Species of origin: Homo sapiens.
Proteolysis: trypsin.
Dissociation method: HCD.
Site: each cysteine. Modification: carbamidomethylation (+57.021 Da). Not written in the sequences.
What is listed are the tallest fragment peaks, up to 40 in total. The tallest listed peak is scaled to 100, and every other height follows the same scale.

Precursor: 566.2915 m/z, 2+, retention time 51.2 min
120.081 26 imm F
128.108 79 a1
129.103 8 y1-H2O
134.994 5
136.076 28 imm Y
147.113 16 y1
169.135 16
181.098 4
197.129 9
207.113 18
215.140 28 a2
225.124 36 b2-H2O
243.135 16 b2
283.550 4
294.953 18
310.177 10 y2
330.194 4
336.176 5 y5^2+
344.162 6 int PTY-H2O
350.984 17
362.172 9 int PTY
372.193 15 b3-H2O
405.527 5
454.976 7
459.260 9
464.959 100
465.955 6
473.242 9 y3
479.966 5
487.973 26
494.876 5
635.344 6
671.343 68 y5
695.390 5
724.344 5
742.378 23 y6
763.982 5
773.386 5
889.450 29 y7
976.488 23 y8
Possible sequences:
- (+42.01)-LSFAPTYYK: very high
PTMs: acetylation on the N-terminus
Calculated mass: 1130.5648 Da
Share of listed intensity explained: 60%
Bond coverage: 7 of 8
Protein match: Protein FAM163A (FAM163A, Q96GL9)
Position in protein: 122-130
Taxon: Homo sapiens
Measured neutral mass: 1130.568 Da
Residues the ladder does not order: P5-T6